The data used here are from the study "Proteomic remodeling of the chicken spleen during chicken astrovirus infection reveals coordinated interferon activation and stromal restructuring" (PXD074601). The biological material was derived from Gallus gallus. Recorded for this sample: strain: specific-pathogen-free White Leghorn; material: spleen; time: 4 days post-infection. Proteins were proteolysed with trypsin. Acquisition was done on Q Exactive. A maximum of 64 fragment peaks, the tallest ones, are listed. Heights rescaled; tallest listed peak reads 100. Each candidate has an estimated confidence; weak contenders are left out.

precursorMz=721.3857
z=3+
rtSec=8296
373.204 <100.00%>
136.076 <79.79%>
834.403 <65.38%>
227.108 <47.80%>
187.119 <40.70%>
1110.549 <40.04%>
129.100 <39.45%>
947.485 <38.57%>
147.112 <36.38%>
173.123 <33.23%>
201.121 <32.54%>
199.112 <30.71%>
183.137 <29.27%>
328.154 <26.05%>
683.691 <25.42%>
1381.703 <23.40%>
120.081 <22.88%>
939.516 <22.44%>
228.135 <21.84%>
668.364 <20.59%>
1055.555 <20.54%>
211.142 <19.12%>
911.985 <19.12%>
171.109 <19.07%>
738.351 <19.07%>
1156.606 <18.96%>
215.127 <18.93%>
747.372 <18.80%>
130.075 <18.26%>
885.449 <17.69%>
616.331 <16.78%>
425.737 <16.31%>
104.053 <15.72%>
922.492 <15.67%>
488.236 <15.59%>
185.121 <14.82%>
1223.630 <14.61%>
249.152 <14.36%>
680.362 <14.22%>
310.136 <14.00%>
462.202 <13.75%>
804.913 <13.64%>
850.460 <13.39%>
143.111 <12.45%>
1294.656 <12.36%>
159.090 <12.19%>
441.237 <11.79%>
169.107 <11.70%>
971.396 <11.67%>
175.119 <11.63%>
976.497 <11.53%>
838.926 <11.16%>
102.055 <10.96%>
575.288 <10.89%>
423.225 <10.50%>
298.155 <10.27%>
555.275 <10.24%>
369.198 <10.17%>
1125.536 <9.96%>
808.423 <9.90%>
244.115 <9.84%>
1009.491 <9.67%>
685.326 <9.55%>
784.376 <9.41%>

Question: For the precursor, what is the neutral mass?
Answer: Taking the proton mass 1.00728 off the m/z and then multiplying by 3 gives 2161.135 Da.

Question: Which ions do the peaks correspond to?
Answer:
* 102.055 = imm(E)
* 104.053 = imm(M)
* 136.076 = imm(Y)
* 147.112 = y1
* 211.142 = b2
* 228.135 = int(IN)
* 373.204 = y3
* 423.225 = b4-H2O
* 441.237 = b4
* 462.202 = int(SMKD)
* 488.236 = y4
* 555.275 = int(PETIN)
* 616.331 = y5
* 668.364 = b6
* 683.691 = y18+++
* 747.372 = y6
* 804.913 = y14++
* 834.403 = y7
* 850.460 = b8-H2O
* 911.985 = y16++
* 922.492 = b9-NH3
* 939.516 = b9
* 947.485 = y8
* 976.497 = y17++
* 1110.549 = y9
* 1223.630 = y10
* 1294.656 = y11
* 1381.703 = y12

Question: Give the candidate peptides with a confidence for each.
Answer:
- LPETINLSALYLSMKDPEK - 99%